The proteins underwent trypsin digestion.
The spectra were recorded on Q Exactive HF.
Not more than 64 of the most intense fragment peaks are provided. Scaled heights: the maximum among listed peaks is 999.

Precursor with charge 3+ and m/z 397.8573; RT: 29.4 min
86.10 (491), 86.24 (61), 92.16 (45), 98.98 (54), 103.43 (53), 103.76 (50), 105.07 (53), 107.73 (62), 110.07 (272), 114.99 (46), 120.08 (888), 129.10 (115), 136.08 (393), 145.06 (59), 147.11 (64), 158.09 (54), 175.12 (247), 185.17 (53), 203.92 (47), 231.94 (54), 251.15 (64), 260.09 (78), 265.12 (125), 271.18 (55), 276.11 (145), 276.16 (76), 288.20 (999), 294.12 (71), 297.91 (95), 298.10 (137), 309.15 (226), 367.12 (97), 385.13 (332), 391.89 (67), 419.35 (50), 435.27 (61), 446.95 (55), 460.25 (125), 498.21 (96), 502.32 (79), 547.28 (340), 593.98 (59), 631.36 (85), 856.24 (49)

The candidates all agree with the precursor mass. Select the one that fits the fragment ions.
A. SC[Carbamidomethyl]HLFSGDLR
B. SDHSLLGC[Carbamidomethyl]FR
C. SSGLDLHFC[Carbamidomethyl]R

A, peptide SC[Carbamidomethyl]HLFSGDLR. For the b and y ions, the match counts are 6 for A, 1 for B and 1 for C.

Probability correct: 0.99
Peak identities:
m/z 86.10: Imm-L/I
m/z 110.07: Imm-H
m/z 120.08: Imm-F
m/z 145.06: int(SG)
m/z 158.09: y1-NH3
m/z 175.12: y1
m/z 251.15: int(HL)
m/z 260.09: int(SGD)
m/z 271.18: y2-NH3
m/z 288.20: y2
m/z 298.10: int(C[Carbamidomethyl]H)
m/z 367.12: b3-H2O
m/z 385.13: b3
m/z 460.25: y4
m/z 498.21: b4
m/z 547.28: y5